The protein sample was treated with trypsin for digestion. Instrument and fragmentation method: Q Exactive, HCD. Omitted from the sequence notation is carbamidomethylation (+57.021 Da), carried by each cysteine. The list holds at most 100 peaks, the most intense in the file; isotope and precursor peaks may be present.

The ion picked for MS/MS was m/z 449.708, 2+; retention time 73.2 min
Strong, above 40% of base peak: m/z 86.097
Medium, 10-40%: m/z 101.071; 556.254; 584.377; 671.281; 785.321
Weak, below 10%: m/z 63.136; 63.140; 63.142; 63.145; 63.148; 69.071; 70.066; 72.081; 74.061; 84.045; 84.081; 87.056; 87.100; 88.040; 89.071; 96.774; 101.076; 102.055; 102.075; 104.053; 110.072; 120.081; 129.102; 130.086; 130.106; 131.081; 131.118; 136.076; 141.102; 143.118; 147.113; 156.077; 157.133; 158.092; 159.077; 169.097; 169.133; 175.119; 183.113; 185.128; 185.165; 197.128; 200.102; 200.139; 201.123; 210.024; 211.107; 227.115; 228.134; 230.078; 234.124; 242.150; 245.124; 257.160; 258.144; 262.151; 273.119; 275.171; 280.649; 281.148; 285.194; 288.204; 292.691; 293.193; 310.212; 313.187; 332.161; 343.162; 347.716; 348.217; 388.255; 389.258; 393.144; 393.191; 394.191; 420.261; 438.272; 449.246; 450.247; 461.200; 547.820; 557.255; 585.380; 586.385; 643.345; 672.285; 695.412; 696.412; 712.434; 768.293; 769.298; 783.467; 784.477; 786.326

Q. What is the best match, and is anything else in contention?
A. INDYMSR, probability 99%

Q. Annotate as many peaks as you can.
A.
y_1	175.12
y_2	262.15
y_3	393.19
y_4	556.25
y_5	671.28
y_6	785.32
b_2	228.13
b_3	343.16
y_1-NH3	158.09
y_2-NH3	245.12
y_6-NH3	768.29
b_2-NH3	211.11
a_2	200.14
int(ND)	230.08
imm L/I	86.10
imm N	87.06
imm D	88.04
imm M	104.05
imm Y	136.08
imm L/I 13C	87.10
y_3 13C	394.19
y_4 13C	557.26
y_5 13C	672.29
y_6-NH3 13C	769.30
y_6 13C	786.33

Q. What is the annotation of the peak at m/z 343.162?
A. At m/z 343.162 the ion is b_3, which denotes the first 3 residues (IND), charge 1+.

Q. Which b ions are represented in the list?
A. b2 and b3.